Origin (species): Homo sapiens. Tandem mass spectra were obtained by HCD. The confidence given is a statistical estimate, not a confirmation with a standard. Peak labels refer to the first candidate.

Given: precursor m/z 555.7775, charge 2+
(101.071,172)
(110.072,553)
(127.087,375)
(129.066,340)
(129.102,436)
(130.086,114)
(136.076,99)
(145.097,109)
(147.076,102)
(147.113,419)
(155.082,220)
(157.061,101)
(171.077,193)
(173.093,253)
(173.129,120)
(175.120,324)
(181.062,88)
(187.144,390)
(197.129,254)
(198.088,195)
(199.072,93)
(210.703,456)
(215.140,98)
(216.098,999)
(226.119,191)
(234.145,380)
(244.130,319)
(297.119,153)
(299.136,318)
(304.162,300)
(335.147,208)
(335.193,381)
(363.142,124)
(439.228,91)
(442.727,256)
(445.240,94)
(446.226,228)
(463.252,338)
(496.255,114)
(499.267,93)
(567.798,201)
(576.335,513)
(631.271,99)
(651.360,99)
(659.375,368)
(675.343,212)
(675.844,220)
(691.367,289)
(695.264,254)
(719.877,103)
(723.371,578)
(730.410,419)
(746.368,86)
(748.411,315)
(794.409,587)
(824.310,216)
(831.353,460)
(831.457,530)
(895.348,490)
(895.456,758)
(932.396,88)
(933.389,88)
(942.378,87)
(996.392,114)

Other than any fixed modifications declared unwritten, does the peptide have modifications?
Yes. Modification(s): oxidation on M5.

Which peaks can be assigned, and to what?
147.113 is y1 +K, 234.145 is y2 +S, 335.193 is y3 +T, 463.252 is y4 +Q, 576.335 is y5 +I, 723.371 is y6 +M(ox), 794.409 is y7 +A, 895.456 is y8 +T, 216.098 is b2 +TN, 129.102 is y1-H2O, 130.086 is y1-NH3, 445.240 is y4-H2O, 446.226 is y4-NH3, 659.375 is y6-CH4SO, 730.410 is y7-CH4SO, 831.457 is y8-CH4SO, 439.228 is y8-H2O++, 198.088 is b2-H2O, 199.072 is b2-NH3, 299.136 is b3-H2O, 631.271 is b6-NH3, 101.071 is imm. Q

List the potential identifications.
TNTAM(ox)IQTSK
Confidence: 99%

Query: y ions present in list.
y1, y2, y3, y4, y5, y6, y7 and y8.

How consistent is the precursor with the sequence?
Computed m/z 555.7766, giving +1.6 ppm error.

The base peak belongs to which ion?
The identity of the m/z 216.098 peak is b2: the first 2 residues (TN), charge 1+.

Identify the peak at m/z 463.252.
That peak, m/z 463.252, is y4: the last 4 residues (QTSK), charge 1+.